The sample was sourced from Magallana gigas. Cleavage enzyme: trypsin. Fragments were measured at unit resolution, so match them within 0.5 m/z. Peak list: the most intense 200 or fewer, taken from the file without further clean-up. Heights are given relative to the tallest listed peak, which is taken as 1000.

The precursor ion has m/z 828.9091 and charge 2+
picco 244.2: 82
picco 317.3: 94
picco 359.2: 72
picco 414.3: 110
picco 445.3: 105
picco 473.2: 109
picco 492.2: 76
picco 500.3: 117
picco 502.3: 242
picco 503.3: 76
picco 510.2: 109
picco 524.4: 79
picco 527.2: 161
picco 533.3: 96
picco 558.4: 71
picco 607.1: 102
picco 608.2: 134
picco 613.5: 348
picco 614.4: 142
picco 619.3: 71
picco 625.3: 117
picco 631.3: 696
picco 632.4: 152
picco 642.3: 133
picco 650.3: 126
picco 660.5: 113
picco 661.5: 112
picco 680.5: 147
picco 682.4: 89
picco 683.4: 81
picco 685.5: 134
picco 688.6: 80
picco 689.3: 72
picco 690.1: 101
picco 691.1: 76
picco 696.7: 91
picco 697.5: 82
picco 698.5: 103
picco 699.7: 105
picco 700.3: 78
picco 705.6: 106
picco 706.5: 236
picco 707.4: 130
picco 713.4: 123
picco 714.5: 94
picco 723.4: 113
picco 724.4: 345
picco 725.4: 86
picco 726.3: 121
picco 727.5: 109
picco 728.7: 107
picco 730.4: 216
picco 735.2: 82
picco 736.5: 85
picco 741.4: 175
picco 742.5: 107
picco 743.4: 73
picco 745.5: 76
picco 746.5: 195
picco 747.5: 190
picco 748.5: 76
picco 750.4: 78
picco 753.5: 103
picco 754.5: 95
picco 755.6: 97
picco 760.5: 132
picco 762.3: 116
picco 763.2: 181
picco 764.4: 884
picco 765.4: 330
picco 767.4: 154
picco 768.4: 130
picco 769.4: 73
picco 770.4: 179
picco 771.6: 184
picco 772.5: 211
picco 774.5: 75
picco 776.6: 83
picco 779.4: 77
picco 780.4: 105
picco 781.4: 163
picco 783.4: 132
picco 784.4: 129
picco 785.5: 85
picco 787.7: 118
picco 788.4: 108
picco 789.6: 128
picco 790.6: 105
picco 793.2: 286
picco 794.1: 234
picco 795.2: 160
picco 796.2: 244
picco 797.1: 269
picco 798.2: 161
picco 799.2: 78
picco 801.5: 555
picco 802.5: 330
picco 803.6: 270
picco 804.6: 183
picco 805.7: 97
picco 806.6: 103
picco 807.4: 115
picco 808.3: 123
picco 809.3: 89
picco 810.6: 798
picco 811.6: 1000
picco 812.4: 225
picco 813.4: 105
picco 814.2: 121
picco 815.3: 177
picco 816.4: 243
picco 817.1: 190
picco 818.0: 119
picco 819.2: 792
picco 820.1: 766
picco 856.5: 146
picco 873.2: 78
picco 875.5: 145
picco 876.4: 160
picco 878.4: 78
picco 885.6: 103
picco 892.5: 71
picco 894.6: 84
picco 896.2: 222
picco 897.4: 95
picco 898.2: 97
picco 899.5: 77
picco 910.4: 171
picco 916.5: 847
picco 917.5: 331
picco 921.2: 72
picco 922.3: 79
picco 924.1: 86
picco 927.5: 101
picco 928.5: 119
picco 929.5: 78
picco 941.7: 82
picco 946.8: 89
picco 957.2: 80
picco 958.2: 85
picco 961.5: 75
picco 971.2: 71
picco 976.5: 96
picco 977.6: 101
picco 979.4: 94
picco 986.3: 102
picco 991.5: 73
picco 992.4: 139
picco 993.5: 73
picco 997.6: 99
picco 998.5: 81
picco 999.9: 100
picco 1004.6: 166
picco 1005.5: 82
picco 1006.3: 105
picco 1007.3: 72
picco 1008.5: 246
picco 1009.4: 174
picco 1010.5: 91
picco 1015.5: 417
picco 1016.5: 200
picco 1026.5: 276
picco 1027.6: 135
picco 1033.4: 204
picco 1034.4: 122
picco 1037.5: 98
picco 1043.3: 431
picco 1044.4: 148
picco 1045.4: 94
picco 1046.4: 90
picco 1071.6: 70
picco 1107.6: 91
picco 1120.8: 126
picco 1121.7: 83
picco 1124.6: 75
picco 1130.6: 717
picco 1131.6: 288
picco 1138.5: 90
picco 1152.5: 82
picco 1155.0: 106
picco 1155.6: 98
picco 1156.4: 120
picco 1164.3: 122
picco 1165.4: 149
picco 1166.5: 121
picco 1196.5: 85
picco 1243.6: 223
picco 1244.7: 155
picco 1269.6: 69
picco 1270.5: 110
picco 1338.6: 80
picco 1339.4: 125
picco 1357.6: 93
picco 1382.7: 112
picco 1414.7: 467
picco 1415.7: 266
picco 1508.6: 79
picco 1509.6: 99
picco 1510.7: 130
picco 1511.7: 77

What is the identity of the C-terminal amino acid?
K, that is, lysine.

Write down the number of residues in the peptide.
The peptide is 15 residues long.

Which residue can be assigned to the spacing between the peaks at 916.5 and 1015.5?
Observed difference: 99.0. Matching residue: valine (V). Residue mass: 99.1.

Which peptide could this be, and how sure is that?
NQGNLDVDAVENLQK
How sure: 99%

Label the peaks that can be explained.
502.3 = y(4); 503.3 = y(4) isotope; 510.2 = b(5)-NH3; 527.2 = b(5); 625.3 = b(6)-NH3; 631.3 = y(5); 632.4 = y(5) isotope; 642.3 = b(6); 713.4 = y(6)-NH3 or a(7); 730.4 = y(6); 801.5 = y(7); 802.5 = y(7) isotope; 910.4 = b(9)-NH3; 916.5 = y(8); 917.5 = y(8) isotope; 927.5 = b(9); 1008.5 = b(10)-H2O; 1015.5 = y(9); 1016.5 = y(9) isotope; 1026.5 = b(10); 1027.6 = b(10) isotope; 1130.6 = y(10); 1131.6 = y(10) isotope; 1138.5 = b(11)-NH3; 1243.6 = y(11); 1244.7 = y(11) isotope; 1269.6 = b(12); 1357.6 = y(12); 1382.7 = b(13); 1414.7 = y(13); 1415.7 = y(13) isotope; 1510.7 = b(14); 1511.7 = b(14) isotope